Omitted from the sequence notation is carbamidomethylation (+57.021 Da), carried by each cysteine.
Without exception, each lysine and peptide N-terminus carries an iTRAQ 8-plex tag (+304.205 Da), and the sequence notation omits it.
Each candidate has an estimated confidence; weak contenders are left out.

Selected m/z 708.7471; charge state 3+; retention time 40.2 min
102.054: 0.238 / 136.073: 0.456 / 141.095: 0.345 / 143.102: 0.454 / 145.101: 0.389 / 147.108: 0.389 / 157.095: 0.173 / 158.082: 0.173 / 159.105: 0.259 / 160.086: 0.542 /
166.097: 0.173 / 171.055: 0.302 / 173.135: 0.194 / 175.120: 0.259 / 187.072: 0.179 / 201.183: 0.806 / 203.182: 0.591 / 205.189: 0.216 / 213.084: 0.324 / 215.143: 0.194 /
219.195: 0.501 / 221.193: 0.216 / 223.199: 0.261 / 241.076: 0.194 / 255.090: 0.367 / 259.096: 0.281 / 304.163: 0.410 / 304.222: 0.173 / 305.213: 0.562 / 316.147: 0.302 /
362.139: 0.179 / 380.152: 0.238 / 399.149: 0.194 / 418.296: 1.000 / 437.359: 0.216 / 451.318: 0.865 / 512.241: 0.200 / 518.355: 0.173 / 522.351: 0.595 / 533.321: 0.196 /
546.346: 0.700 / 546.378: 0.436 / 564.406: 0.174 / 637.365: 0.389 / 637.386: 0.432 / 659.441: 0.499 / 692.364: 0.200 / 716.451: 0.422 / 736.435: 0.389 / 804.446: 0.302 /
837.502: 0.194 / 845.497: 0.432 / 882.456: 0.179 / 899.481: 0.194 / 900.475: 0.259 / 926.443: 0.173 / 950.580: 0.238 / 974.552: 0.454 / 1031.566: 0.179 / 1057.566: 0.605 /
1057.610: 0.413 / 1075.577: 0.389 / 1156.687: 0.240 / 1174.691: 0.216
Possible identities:
- IQIGEETVITVDAK	confident
Modified residues: only the fixed ones
Precursor error: -4.9 ppm
Intensity explained: 37%
Backbone bonds with an ion: 12 of 13
Source protein: Filamin-C (Flnc, Q8VHX6)
Protein positions: 1659-1672
Protein's organism: Mus musculus
Precursor neutral mass: 2123.219 Da
Interpreted peaks: {"imm(E)": 102.05, "whole tag": 305.21, "TVD internal": 316.15, "b1": 418.30, "y1": 451.32, "a2": 518.36, "y2": 522.35, "b2": 546.35, "y3": 637.39, "b3": 659.44, "b4": 716.45, "y5": 837.50, "b5": 845.50, "y6": 950.58, "b6": 974.55, "b7-18": 1057.57, "b7": 1075.58}

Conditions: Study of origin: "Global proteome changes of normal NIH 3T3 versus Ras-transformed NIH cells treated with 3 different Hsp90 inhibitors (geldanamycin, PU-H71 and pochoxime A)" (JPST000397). Species of origin: Mus musculus. Recorded for this sample: material: cultured fibroblast cells; time: 24 h treatment; medium: DMEM with 10% fetal bovine serum; mixed in run: normal NIH-3T3 and Ras-transformed NIH-3T3 cells treated with vehicle (DMSO), geldanamycin, PU-H71 or pochoxime A. Digestion enzyme: trypsin. Measured on TripleTOF 5600.